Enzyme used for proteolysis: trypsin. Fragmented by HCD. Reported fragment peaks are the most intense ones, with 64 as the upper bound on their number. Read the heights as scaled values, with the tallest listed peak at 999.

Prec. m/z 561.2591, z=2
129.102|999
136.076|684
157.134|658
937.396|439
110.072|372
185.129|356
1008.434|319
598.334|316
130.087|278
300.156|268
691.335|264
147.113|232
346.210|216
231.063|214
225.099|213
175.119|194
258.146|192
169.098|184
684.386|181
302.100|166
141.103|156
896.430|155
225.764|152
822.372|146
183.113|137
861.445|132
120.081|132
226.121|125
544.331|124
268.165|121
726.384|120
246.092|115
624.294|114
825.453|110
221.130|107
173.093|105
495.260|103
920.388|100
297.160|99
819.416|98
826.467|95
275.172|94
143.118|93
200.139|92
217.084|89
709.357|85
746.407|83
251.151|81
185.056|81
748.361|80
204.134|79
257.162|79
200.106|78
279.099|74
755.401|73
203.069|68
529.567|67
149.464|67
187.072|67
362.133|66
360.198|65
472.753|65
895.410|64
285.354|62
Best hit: IADMESEAQK (0.99)
Precursor error: -3.0 ppm
Matched intensity: 41%
Measured neutral mass: 1120.504 Da
Order taken from the database: E5-E7
Peak assignments:
m/z 129.102: y1-H2O
m/z 130.087: y1-NH3
m/z 147.113: y1
m/z 157.134: a2
m/z 185.129: b2
m/z 257.162: y2-H2O
m/z 258.146: y2-NH3
m/z 275.172: y2
m/z 300.156: b3
m/z 346.210: y3
m/z 691.335: y6
m/z 822.372: y7
m/z 937.396: y8
m/z 1008.434: y9